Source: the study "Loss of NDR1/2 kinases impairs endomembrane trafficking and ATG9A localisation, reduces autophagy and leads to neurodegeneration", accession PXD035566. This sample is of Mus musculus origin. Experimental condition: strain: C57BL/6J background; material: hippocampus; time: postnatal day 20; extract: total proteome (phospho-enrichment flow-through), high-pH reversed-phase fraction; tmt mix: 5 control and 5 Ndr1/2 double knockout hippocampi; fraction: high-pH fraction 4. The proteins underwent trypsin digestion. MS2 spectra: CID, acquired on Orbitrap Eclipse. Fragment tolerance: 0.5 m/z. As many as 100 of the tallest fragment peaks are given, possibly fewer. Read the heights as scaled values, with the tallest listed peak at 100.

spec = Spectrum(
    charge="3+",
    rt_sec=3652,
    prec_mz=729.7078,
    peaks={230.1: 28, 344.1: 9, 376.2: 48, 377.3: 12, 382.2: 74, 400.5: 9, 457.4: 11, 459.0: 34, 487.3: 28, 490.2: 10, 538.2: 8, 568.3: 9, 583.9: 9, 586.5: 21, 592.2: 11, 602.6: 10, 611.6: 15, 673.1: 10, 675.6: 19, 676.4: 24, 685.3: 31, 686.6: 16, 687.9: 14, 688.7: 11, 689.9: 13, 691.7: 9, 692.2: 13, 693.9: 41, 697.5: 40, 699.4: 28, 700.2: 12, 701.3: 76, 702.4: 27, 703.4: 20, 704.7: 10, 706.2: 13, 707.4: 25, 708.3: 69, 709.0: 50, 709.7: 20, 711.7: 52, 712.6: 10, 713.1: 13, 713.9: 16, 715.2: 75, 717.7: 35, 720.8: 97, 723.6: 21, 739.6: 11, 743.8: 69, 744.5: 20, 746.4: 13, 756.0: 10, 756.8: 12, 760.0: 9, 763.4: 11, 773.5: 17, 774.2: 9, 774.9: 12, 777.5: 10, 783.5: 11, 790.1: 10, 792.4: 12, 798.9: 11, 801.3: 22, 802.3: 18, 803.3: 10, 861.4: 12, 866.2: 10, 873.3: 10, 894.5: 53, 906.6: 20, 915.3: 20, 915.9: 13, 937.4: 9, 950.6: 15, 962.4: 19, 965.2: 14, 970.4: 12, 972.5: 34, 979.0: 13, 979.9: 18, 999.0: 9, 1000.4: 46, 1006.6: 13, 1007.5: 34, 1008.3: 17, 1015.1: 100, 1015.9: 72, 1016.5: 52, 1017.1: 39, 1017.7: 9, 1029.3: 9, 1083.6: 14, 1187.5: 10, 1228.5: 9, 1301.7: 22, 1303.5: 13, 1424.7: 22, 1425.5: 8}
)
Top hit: [TMT6plex]-GLGEDTYSGVTDC[Carbamidomethyl]ARK[TMT6plex]
Match probability: 99%
Mods: a TMT 6/10/11-plex tag on the N-terminus, carbamidomethylation on C13 and a TMT 6/10/11-plex tag on K16
Intensity explained: 23%
Cleavages seen: 6 of 15
From protein: Mitochondrial glutamate carrier 2 (Slc25a18, Q9DB41)
Location: 260-275
Taxon: Mus musculus
Neutral mass: 2186.102 Da
Order not shown by the fragments: G1-L2, T6-D12, C13-R15
Explained peaks: 376.2 = y(1) +K[TMT6plex]; 763.4 = y(4) +C[Carbamidomethyl]AR; 743.8 = y(11)(2+); 801.3 = y(12)(2+) +D; 866.2 = y(13)(2+) +E; 894.5 = y(14)(2+) +G; 457.4 = b(3) +[TMT6plex]-GLG; 701.3 = b(5) +ED; 1424.7 = b(12); 713.1 = b(12)(2+); 906.6 = b(15)(2+) +C[Carbamidomethyl]AR; 746.4 = y(4)-17; 861.4 = y(5)-17; 382.2 = b(2)-18 or y(4)(2+); 568.3 = y(8)(2+) or b(4)-18; 586.5 = b(4) or y(3)-17; 377.3 = y(1) iso1; 702.4 = b(5) iso1; 1425.5 = b(12) iso1